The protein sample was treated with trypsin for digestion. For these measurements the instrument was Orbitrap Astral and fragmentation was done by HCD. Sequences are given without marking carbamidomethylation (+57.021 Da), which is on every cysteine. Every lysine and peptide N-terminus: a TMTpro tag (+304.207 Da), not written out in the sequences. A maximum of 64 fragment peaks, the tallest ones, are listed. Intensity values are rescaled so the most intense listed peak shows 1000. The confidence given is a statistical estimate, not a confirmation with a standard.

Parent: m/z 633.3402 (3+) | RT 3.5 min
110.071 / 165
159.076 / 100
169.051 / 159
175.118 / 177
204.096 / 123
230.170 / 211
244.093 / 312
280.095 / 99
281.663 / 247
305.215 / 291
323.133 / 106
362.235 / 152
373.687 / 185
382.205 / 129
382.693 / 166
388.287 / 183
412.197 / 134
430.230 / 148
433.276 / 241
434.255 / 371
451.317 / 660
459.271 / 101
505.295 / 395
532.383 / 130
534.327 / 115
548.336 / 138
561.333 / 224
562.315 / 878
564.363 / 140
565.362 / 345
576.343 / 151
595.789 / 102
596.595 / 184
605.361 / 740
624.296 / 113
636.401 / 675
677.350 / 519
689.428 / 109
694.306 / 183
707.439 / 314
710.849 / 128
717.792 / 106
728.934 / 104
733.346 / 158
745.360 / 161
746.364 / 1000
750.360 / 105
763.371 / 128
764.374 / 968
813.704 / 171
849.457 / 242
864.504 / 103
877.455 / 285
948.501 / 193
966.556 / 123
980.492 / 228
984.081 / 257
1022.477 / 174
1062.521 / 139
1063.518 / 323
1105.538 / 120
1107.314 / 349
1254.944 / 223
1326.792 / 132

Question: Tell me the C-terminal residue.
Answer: K, that is, lysine.

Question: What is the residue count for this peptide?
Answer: Residues: 13.

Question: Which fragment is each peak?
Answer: 746.36 b5-H2O; 764.37 b5; 562.32 b3; 636.40 y3; 451.32 y1; 677.35 b4; 565.36 y2; 1063.52 b8; 707.44 y4; 244.09 DQ internal; 305.22 intact tag; 877.46 b6; 849.46 a6; 433.28 b2; 948.50 b7; 362.24 b1; 548.34 y2-NH3; 534.33 a3; 689.43 y4-H2O

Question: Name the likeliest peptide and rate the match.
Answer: GAEDSLADQAANK
Probability: 99%

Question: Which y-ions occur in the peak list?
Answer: y1, y2, y3 and y4.

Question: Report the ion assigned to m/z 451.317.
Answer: m/z 451.317, ion y1, the last residue (K), charge 1+.

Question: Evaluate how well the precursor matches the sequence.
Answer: Against the calculated m/z of 633.3419, the error is -2.7 ppm.